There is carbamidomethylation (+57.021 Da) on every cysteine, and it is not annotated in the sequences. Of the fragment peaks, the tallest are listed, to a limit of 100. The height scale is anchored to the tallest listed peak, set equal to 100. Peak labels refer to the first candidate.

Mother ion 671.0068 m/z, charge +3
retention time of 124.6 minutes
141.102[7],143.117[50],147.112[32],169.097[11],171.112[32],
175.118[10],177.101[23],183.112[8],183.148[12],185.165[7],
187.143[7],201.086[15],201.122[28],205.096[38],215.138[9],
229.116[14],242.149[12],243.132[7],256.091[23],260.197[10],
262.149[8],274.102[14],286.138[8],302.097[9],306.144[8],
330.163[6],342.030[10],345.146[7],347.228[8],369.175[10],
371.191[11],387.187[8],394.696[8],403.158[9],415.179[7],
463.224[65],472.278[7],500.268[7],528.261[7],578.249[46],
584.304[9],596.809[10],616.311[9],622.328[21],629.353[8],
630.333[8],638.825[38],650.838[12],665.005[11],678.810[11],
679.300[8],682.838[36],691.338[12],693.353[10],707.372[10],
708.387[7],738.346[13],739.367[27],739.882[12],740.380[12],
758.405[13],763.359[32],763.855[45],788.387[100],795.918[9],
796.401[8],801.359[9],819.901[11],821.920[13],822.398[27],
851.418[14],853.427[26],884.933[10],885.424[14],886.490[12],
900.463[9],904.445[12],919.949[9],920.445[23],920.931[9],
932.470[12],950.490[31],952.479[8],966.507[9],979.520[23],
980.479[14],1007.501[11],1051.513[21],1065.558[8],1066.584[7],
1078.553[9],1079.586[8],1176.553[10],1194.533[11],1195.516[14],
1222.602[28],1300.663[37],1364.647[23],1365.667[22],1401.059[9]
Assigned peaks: none
Proposed peptides: no peptide assigned
Measured neutral mass: 2009.999 Da

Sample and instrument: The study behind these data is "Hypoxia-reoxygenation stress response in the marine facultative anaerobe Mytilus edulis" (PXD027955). Species sampled: Mytilus edulis. Sample details: material: digestive gland mitochondria; extract: phosphoprotein enrichment; treatment: normoxic control. Digested with trypsin. The experiment used Q Exactive as its mass spectrometer.